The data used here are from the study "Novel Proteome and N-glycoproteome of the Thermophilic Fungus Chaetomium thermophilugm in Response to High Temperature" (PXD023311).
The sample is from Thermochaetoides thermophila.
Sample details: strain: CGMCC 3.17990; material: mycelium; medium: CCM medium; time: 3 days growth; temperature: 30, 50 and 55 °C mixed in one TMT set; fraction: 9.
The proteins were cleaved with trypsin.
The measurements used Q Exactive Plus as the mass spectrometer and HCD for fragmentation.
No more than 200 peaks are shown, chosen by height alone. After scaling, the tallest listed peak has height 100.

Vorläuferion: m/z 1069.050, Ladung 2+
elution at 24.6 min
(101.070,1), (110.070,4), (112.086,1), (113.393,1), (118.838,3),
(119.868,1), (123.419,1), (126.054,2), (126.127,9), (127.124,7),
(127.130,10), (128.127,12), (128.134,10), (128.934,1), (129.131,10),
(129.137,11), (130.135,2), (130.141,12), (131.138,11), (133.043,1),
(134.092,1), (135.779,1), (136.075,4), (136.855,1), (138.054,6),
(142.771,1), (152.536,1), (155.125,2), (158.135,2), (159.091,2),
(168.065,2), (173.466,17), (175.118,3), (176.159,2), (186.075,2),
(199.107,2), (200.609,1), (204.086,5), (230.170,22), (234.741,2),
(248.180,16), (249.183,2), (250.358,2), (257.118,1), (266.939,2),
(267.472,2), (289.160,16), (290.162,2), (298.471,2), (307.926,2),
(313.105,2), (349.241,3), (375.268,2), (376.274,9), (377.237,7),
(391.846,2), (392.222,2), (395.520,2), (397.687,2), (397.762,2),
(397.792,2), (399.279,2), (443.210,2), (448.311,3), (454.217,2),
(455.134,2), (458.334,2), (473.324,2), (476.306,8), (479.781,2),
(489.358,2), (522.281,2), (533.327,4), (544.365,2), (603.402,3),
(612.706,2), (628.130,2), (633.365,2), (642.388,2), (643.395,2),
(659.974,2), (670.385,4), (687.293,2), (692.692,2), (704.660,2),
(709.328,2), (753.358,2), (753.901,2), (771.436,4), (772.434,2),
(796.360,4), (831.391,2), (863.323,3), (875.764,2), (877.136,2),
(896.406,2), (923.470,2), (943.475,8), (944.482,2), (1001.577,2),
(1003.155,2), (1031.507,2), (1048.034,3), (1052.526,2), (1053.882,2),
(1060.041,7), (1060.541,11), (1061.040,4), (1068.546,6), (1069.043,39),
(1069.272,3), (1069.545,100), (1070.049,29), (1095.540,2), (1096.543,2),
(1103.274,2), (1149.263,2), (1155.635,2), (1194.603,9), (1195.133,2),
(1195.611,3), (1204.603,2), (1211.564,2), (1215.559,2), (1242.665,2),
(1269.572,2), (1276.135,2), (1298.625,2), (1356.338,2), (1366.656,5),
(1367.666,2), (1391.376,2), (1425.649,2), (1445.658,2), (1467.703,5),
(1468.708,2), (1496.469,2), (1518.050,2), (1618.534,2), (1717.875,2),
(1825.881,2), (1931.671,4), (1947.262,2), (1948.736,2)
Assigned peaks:
mz,ion
175.12,y1+
289.16,y2+
709.33,y6+
796.36,y7+
1095.54,y10+
1194.60,y11+
1366.66,y13+
1467.70,y14+
831.39,y16++
377.24,b1+
476.31,b2+
533.33,b3+
670.39,b4+
771.44,b5+
943.48,b7+
1155.64,b9+
1242.67,b10+
349.24,a1+
448.31,a2+
642.39,a4+
1060.04,parent-H2O++
1060.54,parent-NH3++
1069.04,parent++
110.07,imm. H
112.09,imm. R-NH3
230.17,intact tag
126.13,reporter
127.12,reporter
127.13,reporter
128.13,reporter
128.13,reporter
129.13,reporter
129.14,reporter
130.14,reporter
130.14,reporter
131.14,reporter
290.16,y2+ 13C
772.43,b5+ 13C
944.48,b7+ 13C
1061.04,parent-NH3++ 13C
1096.54,y10+ 13C
1195.61,y11+ 13C
1367.67,y13+ 13C
1468.71,y14+ 13C
Rank 1: [TMT6plex]-FVGHTGDVLSVSFSADNR
ID confidence: secure
Close rivals: none in contention
PTMs: a TMT 6/10/11-plex tag on the N-terminus
Species: Chaetomium thermophilum